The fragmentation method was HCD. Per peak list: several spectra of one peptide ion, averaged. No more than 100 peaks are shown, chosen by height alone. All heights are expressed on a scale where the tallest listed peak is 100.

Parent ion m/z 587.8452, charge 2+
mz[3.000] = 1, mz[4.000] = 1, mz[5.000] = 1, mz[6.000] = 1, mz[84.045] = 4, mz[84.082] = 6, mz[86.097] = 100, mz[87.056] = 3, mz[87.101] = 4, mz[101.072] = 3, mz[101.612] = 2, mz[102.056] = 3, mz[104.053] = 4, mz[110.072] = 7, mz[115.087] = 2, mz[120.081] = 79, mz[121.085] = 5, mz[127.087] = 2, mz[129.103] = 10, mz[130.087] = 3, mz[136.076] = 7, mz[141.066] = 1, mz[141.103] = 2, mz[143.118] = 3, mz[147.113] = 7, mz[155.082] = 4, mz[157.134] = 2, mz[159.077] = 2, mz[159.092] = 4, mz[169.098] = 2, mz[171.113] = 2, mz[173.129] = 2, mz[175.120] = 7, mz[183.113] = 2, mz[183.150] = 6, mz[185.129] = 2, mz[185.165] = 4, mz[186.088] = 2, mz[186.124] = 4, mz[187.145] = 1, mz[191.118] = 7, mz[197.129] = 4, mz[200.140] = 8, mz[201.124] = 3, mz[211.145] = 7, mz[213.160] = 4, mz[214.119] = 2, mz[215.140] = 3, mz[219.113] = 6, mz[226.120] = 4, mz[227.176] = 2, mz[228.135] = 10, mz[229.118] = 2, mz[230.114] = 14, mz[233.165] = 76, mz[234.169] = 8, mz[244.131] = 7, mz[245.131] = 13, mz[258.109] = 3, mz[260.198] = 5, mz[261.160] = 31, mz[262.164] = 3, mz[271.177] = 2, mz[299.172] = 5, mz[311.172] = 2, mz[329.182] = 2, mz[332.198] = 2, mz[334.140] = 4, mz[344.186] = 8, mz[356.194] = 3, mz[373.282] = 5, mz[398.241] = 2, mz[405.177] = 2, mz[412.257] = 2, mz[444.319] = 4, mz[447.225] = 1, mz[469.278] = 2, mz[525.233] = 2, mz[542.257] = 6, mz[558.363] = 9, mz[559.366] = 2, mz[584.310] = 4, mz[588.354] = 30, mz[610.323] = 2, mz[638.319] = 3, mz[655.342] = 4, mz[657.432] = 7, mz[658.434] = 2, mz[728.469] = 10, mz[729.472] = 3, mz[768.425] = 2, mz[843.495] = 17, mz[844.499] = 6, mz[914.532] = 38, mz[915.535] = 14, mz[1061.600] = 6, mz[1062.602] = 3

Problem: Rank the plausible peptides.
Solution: LFADAVNALLK
Conf.: very strong
Alternatives: none in contention

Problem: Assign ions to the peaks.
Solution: Imm-L/I = 86.097, Imm-F = 120.081, a2 = 233.165, y9 = 914.532, b2 = 261.160, y8 = 843.495, y9 isotope = 915.535, y7 = 728.469, y1-H2O = 129.103, y5 = 558.363, a2 isotope = 234.169, y1 = 147.113, int. FA-CO = 191.118, y6 = 657.432, y10 = 1061.600, y8 isotope = 844.499, int. FA = 219.113, Imm-K-NH3 = 84.082, y2 = 260.198, int. NAL = 299.172, y3 = 373.282, Imm-F isotope = 121.085, y4 = 444.319, int. VN-CO = 186.124, int. FAD = 334.140, Imm-L/I isotope = 87.101, int. ADA = 258.109, y1-NH3 = 130.087, b2 isotope = 262.164, int. AVNA = 356.194, y10 isotope = 1062.602, Imm-N = 87.056, y7 isotope = 729.472, int. AV-CO = 143.118, int. VN = 214.119, b3 = 332.198, int. LL = 227.176, int. AV = 171.113, y5 isotope = 559.366, int. AL = 185.129, int. NA = 186.088, int. AL-CO = 157.134, y6 isotope = 658.434, int. FADA = 405.177, int. VNAL = 398.241, int. NALL = 412.257, b4 = 447.225

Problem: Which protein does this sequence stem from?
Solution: Anhydro-N-acetylmuramic acid kinase (anmK, P77570), residues 72 to 82.